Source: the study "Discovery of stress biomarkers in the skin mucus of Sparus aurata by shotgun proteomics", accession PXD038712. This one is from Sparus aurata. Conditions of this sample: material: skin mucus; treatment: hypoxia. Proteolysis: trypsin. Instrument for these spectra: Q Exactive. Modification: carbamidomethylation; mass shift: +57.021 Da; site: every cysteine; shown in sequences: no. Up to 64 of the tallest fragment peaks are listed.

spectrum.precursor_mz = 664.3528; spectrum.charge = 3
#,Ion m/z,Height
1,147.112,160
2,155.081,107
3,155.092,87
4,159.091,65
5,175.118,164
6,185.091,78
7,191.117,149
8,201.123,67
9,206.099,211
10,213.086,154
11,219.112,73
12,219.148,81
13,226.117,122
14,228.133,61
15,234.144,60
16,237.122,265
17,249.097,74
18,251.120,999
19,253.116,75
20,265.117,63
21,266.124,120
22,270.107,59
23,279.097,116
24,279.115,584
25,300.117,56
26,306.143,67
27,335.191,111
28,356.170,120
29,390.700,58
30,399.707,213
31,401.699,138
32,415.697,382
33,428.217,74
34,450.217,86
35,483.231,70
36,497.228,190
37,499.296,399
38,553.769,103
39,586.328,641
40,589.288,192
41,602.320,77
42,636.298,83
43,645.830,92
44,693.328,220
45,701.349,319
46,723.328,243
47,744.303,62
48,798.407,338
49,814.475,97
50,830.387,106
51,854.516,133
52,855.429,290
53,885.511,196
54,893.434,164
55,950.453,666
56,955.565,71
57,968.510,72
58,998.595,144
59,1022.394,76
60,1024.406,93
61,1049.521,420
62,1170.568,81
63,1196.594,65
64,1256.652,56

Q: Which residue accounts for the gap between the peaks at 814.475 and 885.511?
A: The spacing comes out at 71.036. That corresponds to alanine (A), residue mass 71.037.

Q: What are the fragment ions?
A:
* 147.112 = y1
* 602.320 = y5
* 814.475 = y7
* 885.511 = y8
* 998.595 = y9
* 266.124 = b2
* 693.328 = b6
* 830.387 = b7
* 415.697 = b7++
* 497.228 = b8++
* 553.769 = b9++
* 589.288 = b10++
* 645.830 = b11++
* 249.097 = b2-NH3

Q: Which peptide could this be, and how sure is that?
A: HQAQIDHYLALVNNQVK, probability 0.99

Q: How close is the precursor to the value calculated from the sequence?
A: A theoretical m/z of 664.3534 puts the error at -0.9 ppm.